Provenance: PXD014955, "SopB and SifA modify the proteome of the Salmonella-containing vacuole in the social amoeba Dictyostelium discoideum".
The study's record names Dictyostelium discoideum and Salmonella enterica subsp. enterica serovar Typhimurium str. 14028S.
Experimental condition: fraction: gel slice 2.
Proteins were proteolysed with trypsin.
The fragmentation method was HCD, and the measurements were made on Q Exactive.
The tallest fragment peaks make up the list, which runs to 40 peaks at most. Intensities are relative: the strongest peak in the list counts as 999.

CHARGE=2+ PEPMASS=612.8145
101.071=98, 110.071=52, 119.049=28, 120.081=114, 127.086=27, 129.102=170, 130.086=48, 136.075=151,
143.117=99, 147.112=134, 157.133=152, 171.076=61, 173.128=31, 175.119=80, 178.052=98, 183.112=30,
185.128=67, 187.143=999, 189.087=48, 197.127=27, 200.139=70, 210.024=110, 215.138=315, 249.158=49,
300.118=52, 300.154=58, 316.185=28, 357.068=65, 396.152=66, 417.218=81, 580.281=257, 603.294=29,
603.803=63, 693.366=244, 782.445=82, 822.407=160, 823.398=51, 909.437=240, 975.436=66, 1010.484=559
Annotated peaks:
101.071 → imm. Q
136.075 → imm. Y
171.076 → int TS-H2O
175.119 → y1
187.143 → a2
189.087 → int TS
197.127 → b2-H2O
215.138 → b2
316.185 → b3
417.218 → y3
580.281 → y4
603.803 → prec-H2O^2
693.366 → y5
822.407 → y6
909.437 → y7
1010.484 → y8
Sequences that fit:
1. TLTSELYQNR (confidence 99%)
Modified residues: none; Mass error: -0.1 ppm; Explained intensity: 66%; Bond coverage: 7 of 9; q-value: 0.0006; Protein: Centrosomal protein 224 (mtaA, Q1ZXQ8); Taxon: Dictyostelium discoideum; Order not shown by the fragments: T1-L2, Q8-N9